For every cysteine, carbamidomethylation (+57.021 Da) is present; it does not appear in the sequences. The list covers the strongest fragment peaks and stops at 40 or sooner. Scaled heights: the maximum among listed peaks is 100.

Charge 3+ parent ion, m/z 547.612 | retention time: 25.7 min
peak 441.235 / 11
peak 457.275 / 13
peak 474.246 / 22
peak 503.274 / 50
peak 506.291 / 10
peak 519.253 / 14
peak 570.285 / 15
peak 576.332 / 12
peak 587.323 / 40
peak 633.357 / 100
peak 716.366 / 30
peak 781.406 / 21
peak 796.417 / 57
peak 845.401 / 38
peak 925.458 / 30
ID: KM[Oxidation]PTLEEYGTNLTK
How sure: high, 85%
Also possible: none in contention
PTMs: oxidation on M2
Monoisotopic mass: 1639.8127 Da
Share of listed intensity explained: 87%
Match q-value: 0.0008
Observed mass: 1639.814 Da
Residues whose order the peaks leave open: K1-T4, T10-K14
Annotation:
peak 441.235 / 11 [internal PTLE]
peak 457.275 / 13 [y4-H2O]
peak 474.246 / 22 [b4]
peak 503.274 / 50 [none]
peak 506.291 / 10 [none]
peak 519.253 / 14 [y9-NH3(2+)]
peak 570.285 / 15 [b5-NH3]
peak 576.332 / 12 [y5]
peak 587.323 / 40 [b5]
peak 633.357 / 100 [y6]
peak 716.366 / 30 [b6]
peak 781.406 / 21 [b7-CH4SO]
peak 796.417 / 57 [y7]
peak 845.401 / 38 [b7]
peak 925.458 / 30 [y8]

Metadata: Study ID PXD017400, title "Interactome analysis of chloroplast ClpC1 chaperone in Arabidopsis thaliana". Origin (species): Arabidopsis thaliana. Sample conditions: material: rosette leaf, StrepTactin affinity eluate. The proteins had been digested by trypsin. Instrument used: Q Exactive.